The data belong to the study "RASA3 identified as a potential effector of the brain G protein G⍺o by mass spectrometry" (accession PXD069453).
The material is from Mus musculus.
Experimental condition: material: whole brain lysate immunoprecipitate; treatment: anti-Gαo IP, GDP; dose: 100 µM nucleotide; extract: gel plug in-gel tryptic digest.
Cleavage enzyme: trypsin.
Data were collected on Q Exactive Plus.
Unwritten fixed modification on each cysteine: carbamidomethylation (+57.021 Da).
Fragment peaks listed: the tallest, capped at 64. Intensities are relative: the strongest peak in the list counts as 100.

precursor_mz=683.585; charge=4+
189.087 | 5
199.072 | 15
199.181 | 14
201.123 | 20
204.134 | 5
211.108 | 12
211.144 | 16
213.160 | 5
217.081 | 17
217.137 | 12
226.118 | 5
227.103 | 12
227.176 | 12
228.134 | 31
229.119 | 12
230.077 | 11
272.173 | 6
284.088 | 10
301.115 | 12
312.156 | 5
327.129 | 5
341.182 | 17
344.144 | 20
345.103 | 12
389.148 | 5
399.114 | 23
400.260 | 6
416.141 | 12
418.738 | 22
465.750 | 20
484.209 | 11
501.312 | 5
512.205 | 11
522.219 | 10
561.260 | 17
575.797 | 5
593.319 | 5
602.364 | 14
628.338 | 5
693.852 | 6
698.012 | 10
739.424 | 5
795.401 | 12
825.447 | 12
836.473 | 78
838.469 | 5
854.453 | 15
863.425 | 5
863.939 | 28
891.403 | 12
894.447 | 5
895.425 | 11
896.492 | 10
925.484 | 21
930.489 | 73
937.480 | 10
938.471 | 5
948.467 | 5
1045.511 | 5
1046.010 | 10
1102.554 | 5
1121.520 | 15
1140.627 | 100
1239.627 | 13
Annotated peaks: 836.473 (y7), 863.939 (y15(2+)), 399.114 (b4-NH3), 418.738 (y7(2+)), 344.144 (internal DDL), 341.182 (internal PDK), 602.364 (y5), 1239.627 (y11), 301.115 (b3), 416.141 (b4), 345.103 (internal NDD), 512.205 (b5-NH3), 1046.010 (y18(2+) 13C), 284.088 (b3-NH3), 937.480 (y16(2+)), 693.852 (y12(2+)), 739.424 (y6), 1045.511 (y18(2+)), 593.319 (internal PHTTR), 501.312 (y4)
Candidate sequences:
- ANDDLLSEFPDKFGSCVPHTTRPK (99%)
Molecular formula: C119H183N33O39S | Theoretical neutral mass: 2730.3072 Da | Intensity explained: 34% | Bonds covered: 11 of 23 | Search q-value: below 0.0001 | Source protein: Disks large homolog 4 (Dlg4, Q62108) | Protein positions: 547-570 | Taxon: Mus musculus